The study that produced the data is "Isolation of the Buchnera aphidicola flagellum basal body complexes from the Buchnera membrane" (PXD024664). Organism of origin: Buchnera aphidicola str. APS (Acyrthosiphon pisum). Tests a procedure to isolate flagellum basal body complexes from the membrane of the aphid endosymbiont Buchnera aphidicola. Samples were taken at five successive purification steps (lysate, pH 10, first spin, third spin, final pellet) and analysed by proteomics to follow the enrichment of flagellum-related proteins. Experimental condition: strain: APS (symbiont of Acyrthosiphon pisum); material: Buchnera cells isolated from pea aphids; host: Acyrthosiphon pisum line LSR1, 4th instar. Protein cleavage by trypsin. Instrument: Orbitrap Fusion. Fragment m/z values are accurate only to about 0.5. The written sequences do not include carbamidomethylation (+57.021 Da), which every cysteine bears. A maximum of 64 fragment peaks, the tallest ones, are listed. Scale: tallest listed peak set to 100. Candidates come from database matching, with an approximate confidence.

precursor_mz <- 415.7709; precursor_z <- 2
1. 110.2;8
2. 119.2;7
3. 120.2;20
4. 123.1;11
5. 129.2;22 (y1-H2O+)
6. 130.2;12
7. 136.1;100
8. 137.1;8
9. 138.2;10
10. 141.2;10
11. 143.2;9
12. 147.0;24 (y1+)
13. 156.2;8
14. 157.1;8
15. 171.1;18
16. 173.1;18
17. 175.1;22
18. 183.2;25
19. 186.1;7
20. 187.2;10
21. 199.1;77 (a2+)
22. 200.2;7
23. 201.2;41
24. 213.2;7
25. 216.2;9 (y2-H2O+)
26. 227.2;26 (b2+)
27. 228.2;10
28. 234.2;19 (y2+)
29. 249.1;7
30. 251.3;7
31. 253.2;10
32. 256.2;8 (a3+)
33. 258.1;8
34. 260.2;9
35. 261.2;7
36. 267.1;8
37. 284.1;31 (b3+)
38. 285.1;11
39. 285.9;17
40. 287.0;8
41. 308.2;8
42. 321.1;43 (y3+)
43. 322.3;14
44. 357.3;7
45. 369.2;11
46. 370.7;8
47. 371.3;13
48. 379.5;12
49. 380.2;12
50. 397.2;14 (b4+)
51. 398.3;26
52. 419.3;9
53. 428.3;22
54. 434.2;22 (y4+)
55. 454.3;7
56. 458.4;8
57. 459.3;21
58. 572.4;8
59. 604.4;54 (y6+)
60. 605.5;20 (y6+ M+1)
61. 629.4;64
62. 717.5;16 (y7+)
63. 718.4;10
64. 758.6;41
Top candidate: ILGIISSK
Probability correct: 0.99
Modified residues: none; Molecular formula: C38H71N9O11; Calculated monoisotopic mass: 829.5273 Da; Mass error: -0.1 ppm; Share of listed intensity explained: 33%; Bond coverage: 7 of 7; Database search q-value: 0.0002; Source protein: Septum site-determining protein MinD (minD, P57411); Measured neutral mass: 829.527 Da; Order not fixed by the main ion series: none